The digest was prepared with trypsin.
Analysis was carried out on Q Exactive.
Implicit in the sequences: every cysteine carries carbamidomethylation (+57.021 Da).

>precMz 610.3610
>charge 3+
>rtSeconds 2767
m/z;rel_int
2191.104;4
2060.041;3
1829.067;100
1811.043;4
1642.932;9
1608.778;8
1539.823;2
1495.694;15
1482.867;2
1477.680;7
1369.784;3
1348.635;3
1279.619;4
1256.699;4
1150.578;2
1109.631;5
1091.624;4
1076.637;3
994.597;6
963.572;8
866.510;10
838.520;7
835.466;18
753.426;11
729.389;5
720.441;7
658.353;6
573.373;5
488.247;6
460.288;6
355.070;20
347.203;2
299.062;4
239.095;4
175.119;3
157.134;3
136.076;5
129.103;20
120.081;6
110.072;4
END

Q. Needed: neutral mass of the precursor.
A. 1828.061 Da. Working: subtract the proton mass 1.00728 from the m/z, then multiply by 3.

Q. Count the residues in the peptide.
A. Length: 15 residues.

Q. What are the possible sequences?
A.
  PRKIEEIKDFLLTAR (confidence 99%)

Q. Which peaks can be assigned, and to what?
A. 175.119 [y1], 347.203 [y3], 460.288 [y4], 573.373 [y5], 720.441 [y6], 835.466 [y7], 1076.637 [y9], 753.426 [b6], 866.510 [b7], 994.597 [b8], 1109.631 [b9], 1256.699 [b10], 1369.784 [b11], 1482.867 [b12], 1091.624 [b9-H2O], 838.520 [a7], 1829.067 [p], 120.081 [Imm-F]